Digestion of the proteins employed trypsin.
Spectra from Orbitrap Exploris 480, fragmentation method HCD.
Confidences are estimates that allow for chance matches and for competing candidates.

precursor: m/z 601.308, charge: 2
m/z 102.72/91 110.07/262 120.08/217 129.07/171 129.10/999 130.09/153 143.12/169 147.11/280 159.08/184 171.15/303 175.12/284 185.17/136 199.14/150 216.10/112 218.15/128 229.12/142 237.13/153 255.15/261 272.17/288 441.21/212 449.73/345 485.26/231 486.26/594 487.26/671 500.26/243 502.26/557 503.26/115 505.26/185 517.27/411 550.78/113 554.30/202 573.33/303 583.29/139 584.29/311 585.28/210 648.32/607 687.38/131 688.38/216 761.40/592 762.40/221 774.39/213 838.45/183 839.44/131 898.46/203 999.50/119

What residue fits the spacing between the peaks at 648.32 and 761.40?
Spacing 113.08 -> leucine or isoleucine (L/I), residue mass 113.08.

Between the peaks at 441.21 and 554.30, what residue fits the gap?
The gap equals 113.09 and corresponds to leucine or isoleucine (L/I), which has a residue mass of 113.08.

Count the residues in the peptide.
The peptide is 11 residues long.

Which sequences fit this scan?
TTTHLMGGLDR
Assignment confidence: 0.99

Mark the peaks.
[(110.07, "Imm-H"), (175.12, "y1"), (441.21, "b4"), (449.73, "y8++"), (500.26, "y9++"), (517.27, "y5"), (550.78, "y10++"), (554.30, "b5"), (648.32, "y6"), (761.40, "y7"), (898.46, "y8"), (999.50, "y9")]